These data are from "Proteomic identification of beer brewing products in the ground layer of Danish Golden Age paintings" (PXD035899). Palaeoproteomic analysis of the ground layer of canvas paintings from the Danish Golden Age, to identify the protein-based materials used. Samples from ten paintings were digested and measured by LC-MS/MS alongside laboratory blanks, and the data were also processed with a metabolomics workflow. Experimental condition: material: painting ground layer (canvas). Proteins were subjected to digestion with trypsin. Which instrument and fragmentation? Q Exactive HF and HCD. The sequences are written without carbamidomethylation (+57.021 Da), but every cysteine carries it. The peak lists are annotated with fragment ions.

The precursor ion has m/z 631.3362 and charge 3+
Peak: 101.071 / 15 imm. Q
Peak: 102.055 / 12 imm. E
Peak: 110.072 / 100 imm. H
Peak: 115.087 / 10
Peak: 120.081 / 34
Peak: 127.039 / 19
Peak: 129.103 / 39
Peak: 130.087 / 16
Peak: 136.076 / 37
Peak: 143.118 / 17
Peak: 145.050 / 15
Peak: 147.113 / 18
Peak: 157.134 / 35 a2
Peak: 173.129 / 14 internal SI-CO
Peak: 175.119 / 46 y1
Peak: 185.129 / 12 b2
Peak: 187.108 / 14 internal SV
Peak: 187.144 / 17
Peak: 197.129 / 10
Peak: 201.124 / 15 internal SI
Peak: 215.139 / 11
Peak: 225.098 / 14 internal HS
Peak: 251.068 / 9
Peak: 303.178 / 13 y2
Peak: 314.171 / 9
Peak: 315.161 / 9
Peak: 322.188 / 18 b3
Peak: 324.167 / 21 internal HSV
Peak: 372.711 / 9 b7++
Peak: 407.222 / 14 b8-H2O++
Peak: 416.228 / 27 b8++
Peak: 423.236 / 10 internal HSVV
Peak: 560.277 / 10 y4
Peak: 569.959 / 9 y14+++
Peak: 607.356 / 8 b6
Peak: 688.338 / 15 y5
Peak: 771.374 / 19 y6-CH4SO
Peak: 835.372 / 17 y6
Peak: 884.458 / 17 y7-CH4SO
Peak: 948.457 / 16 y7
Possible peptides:
- AIHSVVHSIIM[Oxidation]QQEQR (99%)
Modifications: oxidation on M11 | Elemental formula: C80H134N26O25S | Theoretical neutral mass: 1890.9734 Da | Explained intensity: 65% | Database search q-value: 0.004 | Observed mass: 1890.987 Da | Peptide ends: one end was not made by the enzyme